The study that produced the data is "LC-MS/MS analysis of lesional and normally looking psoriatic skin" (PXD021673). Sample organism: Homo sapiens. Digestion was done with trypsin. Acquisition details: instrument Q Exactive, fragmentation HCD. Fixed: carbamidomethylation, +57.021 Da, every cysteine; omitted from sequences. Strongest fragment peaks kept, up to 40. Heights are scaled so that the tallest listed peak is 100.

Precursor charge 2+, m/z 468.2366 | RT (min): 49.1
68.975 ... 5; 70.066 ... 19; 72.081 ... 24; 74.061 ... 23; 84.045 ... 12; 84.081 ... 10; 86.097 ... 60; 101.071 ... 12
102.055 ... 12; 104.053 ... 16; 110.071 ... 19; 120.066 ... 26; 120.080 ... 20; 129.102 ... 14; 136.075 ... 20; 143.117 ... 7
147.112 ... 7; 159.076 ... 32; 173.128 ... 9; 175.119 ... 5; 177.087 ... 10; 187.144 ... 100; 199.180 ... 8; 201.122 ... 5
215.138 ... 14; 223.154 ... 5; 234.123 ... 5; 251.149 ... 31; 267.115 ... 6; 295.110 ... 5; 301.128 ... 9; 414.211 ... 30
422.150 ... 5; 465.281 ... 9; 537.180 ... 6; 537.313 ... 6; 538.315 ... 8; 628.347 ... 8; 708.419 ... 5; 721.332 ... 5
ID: TILHYMGT [0.98]
Modified residues: none | Mass error: +0.4 ppm | Intensity explained: 70% | Bonds covered: 5 of 7 | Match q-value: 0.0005
Labelled peaks:
68.975 ... 5 unassigned; 70.066 ... 19 unassigned; 72.081 ... 24 unassigned; 74.061 ... 23 a1; 84.045 ... 12 unassigned; 84.081 ... 10 unassigned; 86.097 ... 60 imm(L/I); 101.071 ... 12 unassigned
102.055 ... 12 y1-H2O; 104.053 ... 16 imm(M); 110.071 ... 19 imm(H); 120.066 ... 26 y1; 120.080 ... 20 unassigned; 129.102 ... 14 unassigned; 136.075 ... 20 imm(Y); 143.117 ... 7 unassigned
147.112 ... 7 unassigned; 159.076 ... 32 y2-H2O; 173.128 ... 9 unassigned; 175.119 ... 5 unassigned; 177.087 ... 10 y2; 187.144 ... 100 a2; 199.180 ... 8 unassigned; 201.122 ... 5 unassigned
215.138 ... 14 b2; 223.154 ... 5 int LH-CO; 234.123 ... 5 unassigned; 251.149 ... 31 int LH; 267.115 ... 6 int YM-CO; 295.110 ... 5 int YM; 301.128 ... 9 int HY; 414.211 ... 30 int LHY
422.150 ... 5 unassigned; 465.281 ... 9 b4; 537.180 ... 6 unassigned; 537.313 ... 6 unassigned; 538.315 ... 8 unassigned; 628.347 ... 8 b5; 708.419 ... 5 unassigned; 721.332 ... 5 y6